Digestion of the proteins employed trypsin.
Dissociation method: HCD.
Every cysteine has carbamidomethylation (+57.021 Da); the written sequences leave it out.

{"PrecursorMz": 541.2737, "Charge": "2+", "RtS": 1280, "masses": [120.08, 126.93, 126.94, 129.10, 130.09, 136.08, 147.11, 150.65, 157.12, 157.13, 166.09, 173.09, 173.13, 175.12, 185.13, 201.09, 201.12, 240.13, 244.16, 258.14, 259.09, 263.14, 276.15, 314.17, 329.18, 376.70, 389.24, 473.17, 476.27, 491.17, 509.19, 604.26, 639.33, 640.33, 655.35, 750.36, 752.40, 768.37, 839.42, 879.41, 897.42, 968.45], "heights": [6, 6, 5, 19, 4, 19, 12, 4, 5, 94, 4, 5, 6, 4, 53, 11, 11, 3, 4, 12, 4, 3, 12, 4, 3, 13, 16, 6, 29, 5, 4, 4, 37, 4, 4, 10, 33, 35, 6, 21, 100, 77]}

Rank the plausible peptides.
LAEEYSLEK
Confidence: very high, 99%

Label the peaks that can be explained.
147.11 is y1; 276.15 is y2; 389.24 is y3; 476.27 is y4; 639.33 is y5; 768.37 is y6; 897.42 is y7; 968.45 is y8; 185.13 is b2; 314.17 is b3; 129.10 is y1-H2O; 130.09 is y1-NH3; 258.14 is y2-H2O; 750.36 is y6-H2O; 879.41 is y7-H2O; 157.13 is a2; 173.09 is int AE-CO; 173.13 is int SL-CO; 201.09 is int AE; 201.12 is int SL; 259.09 is int EE; 136.08 is imm. Y

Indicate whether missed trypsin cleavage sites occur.
No site was missed.

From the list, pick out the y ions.
y1, y2, y3, y4, y5, y6, y7 and y8.

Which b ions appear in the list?
b2 and b3.